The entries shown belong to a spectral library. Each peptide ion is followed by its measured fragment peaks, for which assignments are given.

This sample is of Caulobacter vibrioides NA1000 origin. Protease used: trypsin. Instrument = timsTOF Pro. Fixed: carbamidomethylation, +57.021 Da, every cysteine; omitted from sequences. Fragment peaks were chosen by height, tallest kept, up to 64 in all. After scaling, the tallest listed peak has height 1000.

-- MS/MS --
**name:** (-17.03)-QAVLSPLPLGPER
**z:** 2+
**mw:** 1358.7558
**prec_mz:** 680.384
# m/z|rel_int|label
261.1616|133|
280.0875|71|
282.1479|94|b3
341.1879|75|
341.2231|25|
365.2502|84|
367.2292|100|
369.2135|110|
440.2501|63|
458.2369|353|y4
464.2496|75|b5-H2O
465.2515|151|
474.2766|104|y9-H2O 2+
482.2609|682|b5
484.2575|133|
489.2011|100|
532.6353|80|
536.3734|94|
554.2637|69|
561.3100|80|b6-H2O
571.3229|71|y5
576.2542|67|
579.3070|116|b6
580.3175|71|
615.7717|84|
626.3482|75|
627.7996|129|
668.3687|776|y6
669.1696|61|
669.3564|192|
671.8760|139|precursor-NH3 2+
704.3712|104|
716.3155|35|
734.4116|69|
745.9147|96|
773.8825|63|
820.3309|120|
839.3627|51|
857.9308|73|
864.0225|80|
878.5115|1000|y8
892.4943|25|
923.5294|75|
936.9371|167|
943.4633|78|
965.5378|73|y9
978.5772|61|
1157.7061|90|
Est. probability: 99%

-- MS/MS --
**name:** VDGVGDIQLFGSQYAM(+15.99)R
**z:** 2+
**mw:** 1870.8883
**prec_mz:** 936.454
# m/z|rel_int|label
325.1925|51|
330.0768|55|
343.2005|55|
344.1898|46|
363.1649|55|internal QYA
376.1508|117|
395.1897|65|
395.2631|77|
402.1278|49|
417.1851|55|
447.1884|207|
454.2385|46|
492.2566|52|y4-CH4SO
508.2308|79|
518.2615|167|
528.2878|54|
539.2490|52|
543.2315|45|b6
544.2913|49|
546.2578|141|
554.3421|57|
556.2524|103|y4
610.3099|117|
613.3025|47|
625.2073|52|
656.3204|108|b7
683.3751|65|
688.3788|49|
704.3154|77|
712.7682|53|
725.3649|54|
744.4493|46|
771.3436|126|y6
784.3880|126|b8
796.4011|97|
806.4005|69|
806.6995|59|
814.3549|46|
828.3422|45|
828.3726|149|y7
839.3857|55|
844.8773|60|
867.3915|157|
880.9089|138|
897.3956|77|
907.6545|46|
908.4228|71|
938.9595|1000|
960.4370|57|
975.4412|443|y8
1010.5353|82|
1044.5337|146|b10
1044.5739|46|
1088.5004|100|y9
1204.6226|62|
1230.6205|58|
1248.6481|49|
1331.6877|52|
1657.8018|92|y15
1805.8752|114|
1853.8916|101|
1870.8605|680|
1870.9752|143|
1875.8630|171|
Est. probability: 99%

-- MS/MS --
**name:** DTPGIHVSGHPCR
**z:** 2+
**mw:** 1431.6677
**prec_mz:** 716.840
# m/z|rel_int|label
254.1209|17|
257.1490|17|
280.1776|12|
291.1617|16|
363.1770|14|
371.1519|71|b4
373.1707|14|
377.2289|10|
406.2220|19|
415.1951|15|
423.2374|18|
431.2621|12|
432.1801|14|
432.2057|54|y3
438.2389|18|
456.2418|18|
466.2342|12|b5-H2O
475.2281|108|y8 2+
477.2265|27|
484.2444|78|b5
492.2637|11|
494.2719|12|
507.2309|13|
508.2443|13|
533.3300|12|
551.2444|15|
563.3304|15|
572.2621|14|
593.2911|15|
599.8006|16|y11-H2O 2+
614.3187|16|
621.3009|33|b6
622.2847|12|
626.2902|24|y5
659.3282|82|y12 2+
659.8346|85|y12 2+ M+1
665.2673|12|
686.3113|18|
693.3570|12|
695.3099|13|y6-H2O
699.3202|12|
702.3638|11|b7-H2O
705.3173|11|
707.8640|12|
707.8851|14|
713.3114|80|y6
713.3211|94|
714.3715|14|
720.3438|25|
761.3433|11|
785.4102|35|
795.3514|10|y7-NH3
795.3916|14|
812.3844|136|y7
820.3945|13|
864.4323|12|b9
887.4584|11|
949.4390|196|y8
949.4655|11|
985.4554|15|
1068.5814|11|
1216.6014|453|y11
1414.6598|200|
1432.6763|1000|precursor
Est. probability: 99%

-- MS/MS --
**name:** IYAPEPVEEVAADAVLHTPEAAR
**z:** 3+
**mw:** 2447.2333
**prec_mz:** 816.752
# m/z|rel_int|label
199.1072|21|internal TP
216.0978|19|
249.1605|130|a2
277.1540|165|b2
341.2165|48|
348.1949|56|b3
409.2843|27|
455.2111|19|internal EPVE
456.2207|19|
477.7178|22|
498.2836|25|
532.7925|32|y10 2+
536.2728|21|
539.2333|29|
543.2848|76|y5
546.2888|21|
554.2797|26|internal PVEEV
555.2797|32|
574.2872|34|b5
622.8002|29|
644.3402|92|y6
661.3505|43|y13 2+
661.8489|43|y13 2+ M+1
679.8188|24|
681.3153|28|internal PEPVEE
698.3589|19|
714.2671|22|
756.3458|30|
763.4135|27|
777.9010|21|
780.3741|23|
781.4002|78|y7
787.8900|25|
792.3649|51|
793.8434|22|
811.3812|49|
813.6636|20|
851.4099|33|
894.4871|53|y8
937.9850|237|y18 2+
993.5074|24|y19-H2O 2+
994.5505|26|
1000.4712|21|
1001.4781|47|
1003.0094|50|
1020.4824|55|
1037.4755|21|
1053.5521|24|
1086.5500|66|y21 2+
1087.0560|106|y21 2+ M+1
1549.7944|47|y15
1557.7814|37|
1631.7872|79|
1678.8496|78|y16
1856.9529|54|y18-H2O
1873.9473|214|
2007.9318|45|
2101.0618|1000|y20
2172.0981|313|y21
2324.2053|31|
2335.1758|98|y22
2446.3018|41|
2447.2673|42|
2448.4590|33|
Est. probability: 99%

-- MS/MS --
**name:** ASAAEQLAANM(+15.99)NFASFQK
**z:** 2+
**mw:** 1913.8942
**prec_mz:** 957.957
# m/z|rel_int|label
258.1076|54|internal EQ
258.1425|61|y2-NH3
272.1224|65|internal AAE
275.1703|88|y2
301.1475|80|b4
329.1441|113|internal AEQ
341.1443|44|
371.1906|52|internal EQL
400.1871|38|
412.1842|68|b5-H2O
422.2400|174|y3
430.1918|200|b5
442.2292|74|internal AEQL
509.2655|166|
509.2713|286|y4
513.2643|96|
525.2664|80|
540.2454|127|b6-H2O
558.2508|257|b6
564.2767|49|
580.3092|166|y5
581.3095|226|
582.2861|80|
584.3068|50|
584.3182|40|
600.2994|40|
626.3183|103|
629.2839|50|
653.3281|291|b7-H2O
654.3099|99|b7-NH3
671.3369|407|b7
698.3450|35|
724.3624|107|b8-H2O
727.3762|116|y6
736.2943|29|
742.3712|315|b8
787.8965|36|
795.4037|33|b9-H2O
813.4133|327|b9
835.3755|31|
835.3968|29|
841.4276|88|y7
843.4008|59|y15 2+
879.4232|45|
899.4492|52|
917.9492|45|
925.4447|102|
939.9437|33|
988.4543|76|y8
1074.4973|31|b11
1102.4980|379|y9
1109.5350|46|y10-CH4SO
1173.5374|323|y10
1180.5740|62|y11-CH4SO
1188.5309|35|b12
1244.5757|260|y11
1335.6116|47|b13
1358.6613|70|
1467.7069|59|y13-H2O
1485.7271|34|y13
1486.7269|64|
1613.7477|54|
1896.8706|237|
1914.9023|1000|precursor
Est. probability: 99%

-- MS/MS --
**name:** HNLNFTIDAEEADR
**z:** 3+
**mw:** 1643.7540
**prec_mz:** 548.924
# m/z|rel_int|label
229.1198|122|internal ID
230.1132|84|
252.1125|183|b2
273.1162|94|y2-NH3
289.0982|72|
291.1455|106|
300.1553|63|internal IDA
313.6540|87|b5 2+
330.1602|61|
331.1710|53|
347.1812|151|b3-H2O
355.1759|56|b6-H2O 2+
355.6685|95|b6-NH3 2+
361.1898|202|y3
364.1161|70|
364.6815|75|
365.1980|126|b3
367.2079|53|
374.1594|53|
375.1126|79|
403.2019|84|
411.7207|78|b7-H2O 2+
451.2329|89|
452.2460|69|
465.2191|73|
469.2206|62|b8-H2O 2+
469.7343|235|
472.2200|54|y4-H2O
476.1201|91|
476.6558|53|
477.2576|74|
479.2362|885|b4
490.2295|625|y4
492.2355|56|
494.7861|73|
510.6355|95|
520.7224|69|
529.6390|194|
542.9252|73|precursor-H2O 3+
565.2639|64|
565.2902|65|
583.3275|56|
598.3041|470|
602.2386|61|y5-NH3
602.2736|69|
605.2853|77|
617.2974|56|
619.2715|843|y5
626.3053|759|b5
651.2301|77|
682.3343|106|
690.3053|1000|y6
694.3206|54|
699.3620|67|a6
709.3362|537|b6-H2O
727.3464|399|b6
787.3195|75|y7-H2O
805.3290|846|y7
808.3421|69|
841.4516|54|
916.4016|65|
918.4189|409|y8
938.4405|65|b8-NH3
974.4501|61|
Est. probability: 99%